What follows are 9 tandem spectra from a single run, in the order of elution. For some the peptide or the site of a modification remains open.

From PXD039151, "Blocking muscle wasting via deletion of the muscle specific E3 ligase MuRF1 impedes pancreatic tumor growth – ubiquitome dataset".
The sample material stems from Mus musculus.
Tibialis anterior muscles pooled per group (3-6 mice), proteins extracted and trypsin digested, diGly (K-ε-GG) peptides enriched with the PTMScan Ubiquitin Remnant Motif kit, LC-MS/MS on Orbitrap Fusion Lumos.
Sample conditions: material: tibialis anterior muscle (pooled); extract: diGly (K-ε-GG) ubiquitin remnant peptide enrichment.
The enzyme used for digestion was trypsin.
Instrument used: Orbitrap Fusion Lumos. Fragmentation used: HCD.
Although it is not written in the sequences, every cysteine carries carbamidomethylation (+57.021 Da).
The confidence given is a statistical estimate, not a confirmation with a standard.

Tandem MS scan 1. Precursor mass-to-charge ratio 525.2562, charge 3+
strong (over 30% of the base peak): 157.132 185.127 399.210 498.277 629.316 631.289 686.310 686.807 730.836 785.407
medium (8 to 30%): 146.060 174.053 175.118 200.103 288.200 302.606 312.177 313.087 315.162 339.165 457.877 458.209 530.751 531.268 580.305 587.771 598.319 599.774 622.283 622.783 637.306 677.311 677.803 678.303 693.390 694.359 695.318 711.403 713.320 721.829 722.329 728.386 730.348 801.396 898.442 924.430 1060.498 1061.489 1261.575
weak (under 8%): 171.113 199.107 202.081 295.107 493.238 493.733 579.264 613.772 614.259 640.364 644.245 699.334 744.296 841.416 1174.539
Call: LAQSNGW(+31.99)GVMVSHR
Confidence in the match: highly likely, 90%
Other contenders: n/a
Residues the ladder does not order: G6-W7
Assigned peaks: y1 175.118; y2 312.177; y3 399.210; y4 498.277; y5 629.316; y5^2 315.162; y6 728.386; y7 785.407; y9 1060.498; y9^2 530.751; y10 1174.539; y10^2 587.771; y11 1261.575; y11^2 631.289; y12^2 695.318; y13^2 730.836; b2 185.127; y8-H2O^2 493.238; y8-NH3^2 493.733; y10-NH3^2 579.264; y11-H2O^2 622.283; y12-H2O^2 686.310; y12-NH3^2 686.807; y13-H2O^2 721.829; y13-NH3^2 722.329; a2 157.132; internal AQ 200.103; internal SN 202.081; y11-H2O^2 M+1 622.783

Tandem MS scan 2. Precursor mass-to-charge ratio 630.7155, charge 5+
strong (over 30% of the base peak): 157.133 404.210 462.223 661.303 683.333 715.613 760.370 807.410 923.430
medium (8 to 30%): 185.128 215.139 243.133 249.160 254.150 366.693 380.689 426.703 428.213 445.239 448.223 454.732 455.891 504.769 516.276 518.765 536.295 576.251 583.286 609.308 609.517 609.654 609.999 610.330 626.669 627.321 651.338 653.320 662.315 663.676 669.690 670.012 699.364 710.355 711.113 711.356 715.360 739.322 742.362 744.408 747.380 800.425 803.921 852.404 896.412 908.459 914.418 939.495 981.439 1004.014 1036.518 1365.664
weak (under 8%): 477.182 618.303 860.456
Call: no confident match

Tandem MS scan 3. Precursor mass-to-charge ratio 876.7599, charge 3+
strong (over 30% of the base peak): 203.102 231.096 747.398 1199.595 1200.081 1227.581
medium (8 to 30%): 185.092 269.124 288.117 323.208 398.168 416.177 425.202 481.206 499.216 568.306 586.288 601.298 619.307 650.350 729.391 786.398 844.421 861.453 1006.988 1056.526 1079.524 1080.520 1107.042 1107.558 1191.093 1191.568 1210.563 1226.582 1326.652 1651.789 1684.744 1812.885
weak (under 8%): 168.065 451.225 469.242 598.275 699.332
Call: TEGGATVTVKDDQ(+0.98)VFSMNPPKYDK
Confidence in the match: more likely than not, 80%
Other contenders: n/a
Assigned peaks: y3 425.202; y5 650.350; y6 747.398; y7 861.453; y9 1079.524; y10 1226.582; y14 1684.744; y17^2 1006.988; y18^2 1056.526; y19^2 1107.042; y22^2 1199.595; b2 231.096; b3 288.117; b5 416.177; y6-H2O 729.391; y7-NH3 844.421; y22-NH3^2 1191.093; b5-H2O 398.168; b6-H2O 499.216; b7-H2O 598.275; b8-H2O 699.332; a2 203.102; internal PPK 323.208; internal PPKYD 601.298; y9 M+1 1080.520; y10 M+1 1227.581

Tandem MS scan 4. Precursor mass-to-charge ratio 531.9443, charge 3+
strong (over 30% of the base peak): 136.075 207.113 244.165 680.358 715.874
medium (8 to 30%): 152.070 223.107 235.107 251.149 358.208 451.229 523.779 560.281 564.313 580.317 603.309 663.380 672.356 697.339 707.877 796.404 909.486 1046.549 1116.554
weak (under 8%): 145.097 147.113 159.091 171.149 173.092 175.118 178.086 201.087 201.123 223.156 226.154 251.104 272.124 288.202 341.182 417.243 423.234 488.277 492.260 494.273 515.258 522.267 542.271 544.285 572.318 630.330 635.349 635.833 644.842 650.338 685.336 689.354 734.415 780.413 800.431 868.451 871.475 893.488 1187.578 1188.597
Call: YAAELHLVHW(+15.99)NPK
Confidence in the match: more likely than not, 70%
Other contenders: n/a
Assigned peaks: y1 147.113; y2 244.165; y3 358.208; y4 560.281; y5 697.339; y6 796.404; y7 909.486; y8 1046.549; y8^2 523.779; y9^2 580.317; y10^2 644.842; y11^2 680.358; y12^2 715.874; b2 235.107; b6 685.336; y2-H2O 226.154; y3-NH3 341.182; y4-H2O 542.271; y8-NH3^2 515.258; y10-H2O^2 635.833; b7-H2O 780.413; a2 207.113; internal AE-CO 173.092; internal AE 201.087; internal LH-CO 223.156; internal LH 251.149; internal AAE 272.124; internal AELH 451.229; imm(Y) 136.075; imm(W) 159.091

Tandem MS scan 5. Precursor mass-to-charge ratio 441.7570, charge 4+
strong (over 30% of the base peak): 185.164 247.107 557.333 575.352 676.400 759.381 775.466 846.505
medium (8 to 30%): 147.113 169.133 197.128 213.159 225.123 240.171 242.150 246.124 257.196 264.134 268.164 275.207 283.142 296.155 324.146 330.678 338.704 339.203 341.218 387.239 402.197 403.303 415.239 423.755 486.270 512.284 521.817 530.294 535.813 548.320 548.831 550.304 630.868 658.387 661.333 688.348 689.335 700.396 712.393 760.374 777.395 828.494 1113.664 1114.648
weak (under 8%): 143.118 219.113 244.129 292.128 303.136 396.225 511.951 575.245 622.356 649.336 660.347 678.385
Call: VIQYFAT(-18.01)IAVTGDKKK
Confidence in the match: highly likely, 90%
Other contenders: n/a
Residues the ladder does not order: V1-I2, T7-I8, G12-D13
Assigned peaks: y1 147.113; y2 275.207; y3 403.303; y5 575.352; y6 676.400; y6^2 338.704; y7 775.466; y8 846.505; y8^2 423.755; y10^2 521.817; y11 1113.664; y11^2 557.333; y12^2 630.868; y13^2 712.393; b2 213.159; b3 341.218; y2-H2O 257.196; y6-H2O 658.387; y8-H2O 828.494; y8-NH3^2 415.239; y12-NH3^2 622.356; b4-H2O 486.270; a2 185.164; internal T(-18.01)I-CO 169.133; internal T(-18.01)I 197.128; internal FA 219.113; internal IQ 242.150; internal DK 244.129; internal QY-CO 264.134; internal AT(-18.01)I 268.164; internal QY 292.128; internal AT(-18.01)IA 339.203; internal TGDK 402.197

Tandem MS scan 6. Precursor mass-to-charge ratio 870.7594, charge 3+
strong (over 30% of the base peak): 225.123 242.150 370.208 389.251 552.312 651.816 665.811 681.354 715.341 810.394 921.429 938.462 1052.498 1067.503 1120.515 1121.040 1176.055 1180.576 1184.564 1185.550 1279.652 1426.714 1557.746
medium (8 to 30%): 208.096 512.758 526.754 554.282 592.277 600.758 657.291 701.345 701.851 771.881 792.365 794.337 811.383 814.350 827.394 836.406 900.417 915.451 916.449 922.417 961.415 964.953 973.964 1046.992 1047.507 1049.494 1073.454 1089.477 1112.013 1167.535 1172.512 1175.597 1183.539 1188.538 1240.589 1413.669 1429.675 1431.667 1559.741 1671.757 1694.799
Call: LQQFFNHHMFVLEQEEYK(+114.04)K isolated at M+1
Confidence in the match: almost certain, 98%
Other contenders: n/a
Residues the ladder does not order: L1-Q2, F5-N6, K18-K19
Assigned peaks: y2 389.251; y3 552.312; y4 681.354; y5 810.394; y6 938.462; y7 1067.503; y8 1180.576; y9 1279.652; y10 1426.714; y11 1557.746; y12 1694.799; y13^2 916.449; y15^2 1046.992; y16^2 1120.515; y17^2 1184.564; b2 242.150; b3 370.208; b7 915.451; b8 1052.498; b8^2 526.754; b9 1183.539; b9^2 592.277; b10^2 665.811; b11 1429.675; b11^2 715.341; b12^2 771.881; b13^2 836.406; b15^2 964.953; y6-NH3 921.429; y7-H2O 1049.494; y16-NH3^2 1112.013; y17-NH3^2 1176.055; b2-NH3 225.123; b10-NH3^2 657.291; b13-H2O^2 827.394

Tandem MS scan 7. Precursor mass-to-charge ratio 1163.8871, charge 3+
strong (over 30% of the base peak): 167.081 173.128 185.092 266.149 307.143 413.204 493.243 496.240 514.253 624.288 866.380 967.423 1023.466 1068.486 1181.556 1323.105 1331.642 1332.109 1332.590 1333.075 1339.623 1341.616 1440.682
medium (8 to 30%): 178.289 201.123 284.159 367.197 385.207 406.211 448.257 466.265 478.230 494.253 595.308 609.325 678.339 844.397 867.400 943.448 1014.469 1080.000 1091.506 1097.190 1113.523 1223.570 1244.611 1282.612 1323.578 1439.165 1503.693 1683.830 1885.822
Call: SLPSVETLGCTSVICSDK(+114.04)TGTLTTNQMSVCK isolated at M+1
Confidence in the match: highly likely, 90%
Other contenders: n/a
Taxon: Mus musculus | Residues the ladder does not order: S1-L2, P3-S4, V5-V13, I14-K18, N25-Q26, C30-K31
Assigned peaks: y2 307.143; y3 406.211; y4 493.243; y5 624.288; y7 866.380; y8 967.423; y9 1068.486; y10 1181.556; y11 1282.612; y12 1339.623; y13 1440.682; b2 201.123; b4 385.207; b13 1331.642; y23-NH3^2 1323.105; b4-H2O 367.197; b5-H2O 466.265; b6-H2O 595.308; a2 173.128; internal PS-H2O 167.081; internal PS 185.092; internal PSV-H2O 266.149; internal PSV 284.159; internal PSVE 413.204; internal PSVET 514.253

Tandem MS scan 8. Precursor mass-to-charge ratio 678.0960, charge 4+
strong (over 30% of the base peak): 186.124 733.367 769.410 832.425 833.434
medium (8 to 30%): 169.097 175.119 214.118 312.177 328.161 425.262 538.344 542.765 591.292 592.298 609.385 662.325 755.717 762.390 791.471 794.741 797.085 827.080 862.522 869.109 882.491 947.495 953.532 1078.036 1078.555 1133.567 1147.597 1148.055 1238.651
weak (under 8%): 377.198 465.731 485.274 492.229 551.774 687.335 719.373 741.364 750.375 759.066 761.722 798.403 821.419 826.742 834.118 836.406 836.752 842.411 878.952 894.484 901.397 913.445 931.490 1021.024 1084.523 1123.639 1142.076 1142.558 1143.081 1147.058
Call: NVNVQNFHTSW(+15.99)KDGLALCALIHR
Confidence in the match: more likely than not, 70%
Other contenders: n/a
Assigned peaks: y1 175.119; y2 312.177; y3 425.262; y4 538.344; y5 609.385; y6 769.410; y7 882.491; y8 953.532; y10 1123.639; y15^2 878.952; y16^2 947.495; y17^2 1021.024; y18^2 1078.036; y19^2 1142.076; y19^3 761.722; y20^3 794.741; b2 214.118; b3 328.161; y19-NH3^2 1133.567; a2 186.124

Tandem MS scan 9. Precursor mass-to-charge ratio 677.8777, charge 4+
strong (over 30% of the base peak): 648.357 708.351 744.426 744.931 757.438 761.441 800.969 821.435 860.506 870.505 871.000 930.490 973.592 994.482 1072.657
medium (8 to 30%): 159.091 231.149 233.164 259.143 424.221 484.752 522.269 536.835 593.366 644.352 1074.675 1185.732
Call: HVDPENFRLLGNMIVIVLGHHLGK
Confidence in the match: highly likely, 90%
Other contenders: n/a
Termini: one end was not made by the enzyme | Residues the ladder does not order: H1-L9, G11-M13, G19-K24
Assigned peaks: y6 648.357; y7 761.441; y8 860.506; y9 973.592; y10 1072.657; y10^2 536.835; y11 1185.732; y11^2 593.366; y14^2 744.426; y15^2 800.969; y14^2 M+1 744.931